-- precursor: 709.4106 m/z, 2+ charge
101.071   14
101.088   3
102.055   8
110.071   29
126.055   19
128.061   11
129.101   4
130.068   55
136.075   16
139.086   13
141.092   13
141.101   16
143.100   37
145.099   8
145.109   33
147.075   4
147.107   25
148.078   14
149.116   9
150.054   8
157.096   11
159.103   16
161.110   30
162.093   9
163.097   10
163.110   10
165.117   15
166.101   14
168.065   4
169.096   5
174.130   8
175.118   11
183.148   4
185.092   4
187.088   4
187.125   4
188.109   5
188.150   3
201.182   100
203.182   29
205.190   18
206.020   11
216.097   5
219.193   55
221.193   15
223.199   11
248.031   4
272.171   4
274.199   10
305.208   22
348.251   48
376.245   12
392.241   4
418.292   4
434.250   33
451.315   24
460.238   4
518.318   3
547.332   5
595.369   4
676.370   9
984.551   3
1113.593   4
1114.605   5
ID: [iTRAQ8plex]-EIEFGSK[iTRAQ8plex]
Probability: 90%
Other contenders: none in contention
Mods: an iTRAQ 8-plex tag on the N-terminus and an iTRAQ 8-plex tag on K7 | Monoisotopic mass: 1416.8074 Da | Intensity explained: 11% | Backbone bonds with an ion: 5 of 6 | Order not fixed by the main ion series: G5-S6
Peak assignments: 102.06 is E immonium; 305.21 is tag ion; 434.25 is b1; 451.32 is y1; 547.33 is b2; 595.37 is y3; 676.37 is b3; 984.55 is y6

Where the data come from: organism=Drosophila melanogaster. Recorded for this sample: material: male reproductive system (testis, accessory gland, ejaculatory duct, ejaculatory bulb); extract: TiO2 phosphopeptide enrichment; mixed conditions: Wolbachia wMel-infected and uninfected males, 3 replicates each. Peptides were produced with trypsin as the protease. Which instrument and fragmentation? Q Exactive HF and HCD.